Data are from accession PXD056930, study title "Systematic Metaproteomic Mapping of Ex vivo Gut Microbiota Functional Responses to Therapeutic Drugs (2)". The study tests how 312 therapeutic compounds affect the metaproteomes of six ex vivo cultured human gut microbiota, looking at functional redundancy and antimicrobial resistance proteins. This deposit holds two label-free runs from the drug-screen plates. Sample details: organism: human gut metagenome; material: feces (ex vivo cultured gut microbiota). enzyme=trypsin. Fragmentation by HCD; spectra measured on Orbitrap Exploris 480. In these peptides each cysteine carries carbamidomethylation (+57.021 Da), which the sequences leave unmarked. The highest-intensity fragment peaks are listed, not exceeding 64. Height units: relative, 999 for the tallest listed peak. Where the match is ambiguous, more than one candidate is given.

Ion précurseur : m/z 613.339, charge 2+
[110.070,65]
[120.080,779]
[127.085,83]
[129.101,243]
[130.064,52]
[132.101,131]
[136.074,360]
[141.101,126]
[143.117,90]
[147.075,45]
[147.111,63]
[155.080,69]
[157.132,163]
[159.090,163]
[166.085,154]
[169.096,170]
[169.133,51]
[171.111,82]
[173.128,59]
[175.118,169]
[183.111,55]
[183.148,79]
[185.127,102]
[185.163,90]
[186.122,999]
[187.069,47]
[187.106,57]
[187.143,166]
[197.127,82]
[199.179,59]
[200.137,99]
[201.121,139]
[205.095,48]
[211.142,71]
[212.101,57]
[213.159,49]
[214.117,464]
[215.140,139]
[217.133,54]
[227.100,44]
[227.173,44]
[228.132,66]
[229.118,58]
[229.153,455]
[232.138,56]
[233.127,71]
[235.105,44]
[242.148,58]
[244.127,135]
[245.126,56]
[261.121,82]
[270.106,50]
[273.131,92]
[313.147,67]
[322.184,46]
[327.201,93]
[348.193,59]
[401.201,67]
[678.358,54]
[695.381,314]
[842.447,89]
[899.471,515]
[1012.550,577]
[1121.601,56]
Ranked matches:
1. NVIGFPYIFR, possible
2. NVLGFPYIFR, possible
Observed mass: 1224.663 Da
Peak assignments (top candidate):
[110.070,65] <?>
[120.080,779] <immonium F>
[127.085,83] <?>
[129.101,243] <?>
[130.064,52] <?>
[132.101,131] <?>
[136.074,360] <immonium Y>
[141.101,126] <?>
[143.117,90] <int(IG-CO)>
[147.075,45] <?>
[147.111,63] <?>
[155.080,69] <?>
[157.132,163] <?>
[159.090,163] <?>
[166.085,154] <?>
[169.096,170] <?>
[169.133,51] <?>
[171.111,82] <int(IG)>
[173.128,59] <?>
[175.118,169] <y1>
[183.111,55] <?>
[183.148,79] <?>
[185.127,102] <?>
[185.163,90] <int(VI-CO)>
[186.122,999] <a2>
[187.069,47] <?>
[187.106,57] <?>
[187.143,166] <?>
[197.127,82] <?>
[199.179,59] <?>
[200.137,99] <?>
[201.121,139] <?>
[205.095,48] <int(GF)>
[211.142,71] <?>
[212.101,57] <?>
[213.159,49] <int(VI)>
[214.117,464] <b2>
[215.140,139] <?>
[217.133,54] <int(FP-CO)>
[227.100,44] <?>
[227.173,44] <?>
[228.132,66] <?>
[229.118,58] <?>
[229.153,455] <?>
[232.138,56] <?>
[233.127,71] <int(PY-CO)>
[235.105,44] <?>
[242.148,58] <?>
[244.127,135] <?>
[245.126,56] <int(FP)>
[261.121,82] <int(PY)>
[270.106,50] <?>
[273.131,92] <?>
[313.147,67] <?>
[322.184,46] <y2>
[327.201,93] <b3>
[348.193,59] <y5++>
[401.201,67] <?>
[678.358,54] <y5-NH3>
[695.381,314] <y5>
[842.447,89] <y6>
[899.471,515] <y7>
[1012.550,577] <y8>
[1121.601,56] <?>